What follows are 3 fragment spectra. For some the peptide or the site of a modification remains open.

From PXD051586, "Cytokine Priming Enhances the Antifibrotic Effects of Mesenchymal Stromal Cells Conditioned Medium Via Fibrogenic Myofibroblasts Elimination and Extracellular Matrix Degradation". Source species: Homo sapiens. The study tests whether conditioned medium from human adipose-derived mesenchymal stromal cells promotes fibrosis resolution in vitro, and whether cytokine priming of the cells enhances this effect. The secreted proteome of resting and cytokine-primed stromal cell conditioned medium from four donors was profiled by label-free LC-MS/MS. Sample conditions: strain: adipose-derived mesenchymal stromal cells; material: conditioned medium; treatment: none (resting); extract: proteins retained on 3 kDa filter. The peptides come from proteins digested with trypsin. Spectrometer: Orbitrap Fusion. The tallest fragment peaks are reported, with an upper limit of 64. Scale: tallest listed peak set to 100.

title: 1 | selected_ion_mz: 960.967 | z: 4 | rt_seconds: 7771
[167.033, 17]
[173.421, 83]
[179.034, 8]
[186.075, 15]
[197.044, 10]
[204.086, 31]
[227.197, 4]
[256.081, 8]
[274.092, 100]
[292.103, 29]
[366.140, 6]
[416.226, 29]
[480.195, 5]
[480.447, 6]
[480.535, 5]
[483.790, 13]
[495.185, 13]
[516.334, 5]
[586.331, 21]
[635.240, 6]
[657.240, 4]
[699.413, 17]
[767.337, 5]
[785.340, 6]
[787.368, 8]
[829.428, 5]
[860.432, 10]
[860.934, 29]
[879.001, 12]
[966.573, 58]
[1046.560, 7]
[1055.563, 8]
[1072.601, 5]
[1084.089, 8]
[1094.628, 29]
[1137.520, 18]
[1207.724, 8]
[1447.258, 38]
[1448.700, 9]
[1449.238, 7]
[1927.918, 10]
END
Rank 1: no reliable match
Precursor neutral mass: 3839.839 Da

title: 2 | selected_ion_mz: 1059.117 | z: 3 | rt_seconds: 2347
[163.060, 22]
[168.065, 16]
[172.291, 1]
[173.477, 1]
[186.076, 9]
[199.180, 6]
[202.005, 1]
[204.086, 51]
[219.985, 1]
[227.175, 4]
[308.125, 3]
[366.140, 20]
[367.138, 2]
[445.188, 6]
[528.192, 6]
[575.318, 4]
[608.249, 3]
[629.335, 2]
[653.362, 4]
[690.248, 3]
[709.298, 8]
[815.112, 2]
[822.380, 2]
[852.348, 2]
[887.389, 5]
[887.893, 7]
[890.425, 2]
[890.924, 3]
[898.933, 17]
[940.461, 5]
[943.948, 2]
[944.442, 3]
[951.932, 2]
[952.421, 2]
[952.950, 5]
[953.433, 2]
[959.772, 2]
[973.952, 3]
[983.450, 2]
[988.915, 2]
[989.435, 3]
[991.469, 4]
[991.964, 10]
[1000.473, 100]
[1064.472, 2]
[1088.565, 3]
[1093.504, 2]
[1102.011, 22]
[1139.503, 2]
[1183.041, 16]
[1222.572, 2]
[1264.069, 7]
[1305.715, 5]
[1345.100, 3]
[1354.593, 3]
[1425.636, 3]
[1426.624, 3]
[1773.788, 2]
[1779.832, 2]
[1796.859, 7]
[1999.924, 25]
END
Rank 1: LLANYASQN[+1378.4757]ITYHC[+58.0055]K (confidence 90%)
Calculated mass: 3174.3320 Da; Taxon: Homo sapiens; Precursor neutral mass: 3174.329 Da
Fragment assignments:
| m/z | ion |
|---|---|
| 308.13 | y2 |
| 445.19 | y3 |
| 608.25 | y4 |
| 709.30 | y5 |
| 822.38 | y6 |
| 1064.47 | y8 |
| 1222.57 | y10 |
| 227.18 | b2 |
| 575.32 | b5 |
| 1088.57 | b10 |
| 629.34 | b6-NH3 |
| 199.18 | a2 |
| 168.07 | oxonium HexNAc-2H2O |
| 186.08 | oxonium HexNAc-H2O |
| 204.09 | oxonium HexNAc |
| 366.14 | oxonium HexHexNAc |
| 528.19 | oxonium Hex2HexNAc |
| 898.93 | Y0^2 |
| 1000.47 | Y1^2 |
| 1102.01 | Y2^2 |
| 1183.04 | Y3^2 |
| 1264.07 | Y4^2 |
| 1345.10 | Y5^2 |
| 1796.86 | Y0 |
| 1999.92 | Y1 |

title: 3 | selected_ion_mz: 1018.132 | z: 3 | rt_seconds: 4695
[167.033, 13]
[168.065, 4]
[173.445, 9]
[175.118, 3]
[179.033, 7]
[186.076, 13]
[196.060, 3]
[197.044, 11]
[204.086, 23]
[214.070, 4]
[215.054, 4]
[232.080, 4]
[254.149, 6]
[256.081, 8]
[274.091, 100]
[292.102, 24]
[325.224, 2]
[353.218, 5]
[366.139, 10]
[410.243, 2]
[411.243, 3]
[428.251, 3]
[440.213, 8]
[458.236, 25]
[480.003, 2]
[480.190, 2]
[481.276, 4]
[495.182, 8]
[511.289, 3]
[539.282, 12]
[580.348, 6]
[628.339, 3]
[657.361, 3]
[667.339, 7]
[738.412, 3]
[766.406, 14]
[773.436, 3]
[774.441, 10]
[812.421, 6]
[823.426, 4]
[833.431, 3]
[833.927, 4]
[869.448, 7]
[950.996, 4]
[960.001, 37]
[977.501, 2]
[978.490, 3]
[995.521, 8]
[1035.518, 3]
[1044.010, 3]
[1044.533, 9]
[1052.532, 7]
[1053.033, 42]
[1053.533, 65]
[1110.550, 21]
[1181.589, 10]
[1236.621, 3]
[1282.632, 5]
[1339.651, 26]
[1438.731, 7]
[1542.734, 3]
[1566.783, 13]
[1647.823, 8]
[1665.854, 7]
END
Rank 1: GEPGVVGAVGTAGPSGPSGLPGER and O-linked sugar of composition HexNAc1Hex1NeuAc2 (+947.323 Da), position not fixed by the fragments (confidence 90%)
Precursor neutral mass: 3051.374 Da
Fragment assignments:
| m/z | ion |
|---|---|
| 175.12 | y1 |
| 458.24 | y4 |
| 628.34 | y6 |
| 812.42 | y8 |
| 869.45 | y9 |
| 1053.53 | y11 |
| 1110.55 | y12 |
| 1181.59 | y13 |
| 1282.63 | y14 |
| 1339.65 | y15 |
| 1438.73 | y16 |
| 1566.78 | y18 |
| 1665.85 | y19 |
| 833.43 | y19^2 |
| 960.00 | y22^2 |
| 440.21 | b5 |
| 539.28 | b6 |
| 667.34 | b8 |
| 766.41 | b9 |
| 823.43 | b10 |
| 995.52 | b12 |
| 1052.53 | b13 |
| 1236.62 | b15 |
| 1647.82 | b20 |
| 1035.52 | y11-H2O |
| 951.00 | y22-H2O^2 |
| 977.50 | b12-H2O |
| 511.29 | a6 |
| 738.41 | a9 |
| 168.07 | oxonium HexNAc-2H2O |
| 186.08 | oxonium HexNAc-H2O |
| 204.09 | oxonium HexNAc |
| 274.09 | oxonium NeuAc-H2O |
| 292.10 | oxonium NeuAc |
| 366.14 | oxonium HexHexNAc |
| 1053.03 | Y0^2 |
| 254.15 | PGV internal |
| 353.22 | PGVV internal |
| 481.28 | PGVVGA internal |
| 833.93 | y19^2 13C |